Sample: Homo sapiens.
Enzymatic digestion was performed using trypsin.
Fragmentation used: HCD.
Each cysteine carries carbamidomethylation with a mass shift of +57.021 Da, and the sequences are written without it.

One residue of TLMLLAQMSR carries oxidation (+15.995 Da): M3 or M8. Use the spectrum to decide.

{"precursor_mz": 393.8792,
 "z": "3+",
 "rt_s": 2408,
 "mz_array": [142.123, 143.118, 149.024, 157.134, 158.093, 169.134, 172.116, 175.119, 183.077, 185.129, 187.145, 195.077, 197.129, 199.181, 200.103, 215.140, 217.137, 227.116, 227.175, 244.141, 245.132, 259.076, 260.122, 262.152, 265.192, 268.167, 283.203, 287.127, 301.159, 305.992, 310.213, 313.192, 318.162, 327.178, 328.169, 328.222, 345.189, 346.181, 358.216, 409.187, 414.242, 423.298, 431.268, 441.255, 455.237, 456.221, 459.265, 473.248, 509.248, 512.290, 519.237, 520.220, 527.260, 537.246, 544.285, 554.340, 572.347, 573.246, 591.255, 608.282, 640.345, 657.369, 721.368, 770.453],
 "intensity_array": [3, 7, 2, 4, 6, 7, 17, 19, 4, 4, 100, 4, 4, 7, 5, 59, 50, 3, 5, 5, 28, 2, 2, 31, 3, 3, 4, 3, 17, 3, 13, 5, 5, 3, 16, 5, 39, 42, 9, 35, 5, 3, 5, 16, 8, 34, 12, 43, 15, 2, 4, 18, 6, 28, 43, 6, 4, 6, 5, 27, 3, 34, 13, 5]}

Site assignment: M8 (TLMLLAQM[+15.9949]SR). The ion evidence from b3 at 346.181, y3 at 409.187 and y4 at 537.246 matches a modified M8 and not a modification on M3.

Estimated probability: 0.99
Peak assignments: [(187.145, "a2"), (215.140, "b2"), (217.137, "LM-CO internal"), (473.248, "y4-CH4SO"), (544.285, "y5-CH4SO"), (346.181, "b3"), (345.189, "y3-CH4SO"), (409.187, "y3"), (657.369, "y6-CH4SO"), (262.152, "y2"), (245.132, "LM internal"), (537.246, "y4"), (608.282, "y5"), (175.119, "y1"), (520.220, "y4-NH3"), (328.169, "b3-H2O"), (441.255, "b4-H2O"), (721.368, "y6"), (459.265, "b4"), (358.216, "LML internal"), (199.181, "LL-CO internal"), (158.093, "y1-NH3"), (554.340, "b5-H2O"), (227.175, "LL internal"), (200.103, "AQ internal"), (770.453, "y7-CH4SO"), (591.255, "y5-NH3"), (431.268, "a4"), (244.141, "y2-H2O"), (157.134, "LA-CO internal"), (572.347, "b5"), (519.237, "y4-H2O"), (197.129, "b2-H2O"), (185.129, "LA internal"), (260.122, "y4-H2O++")]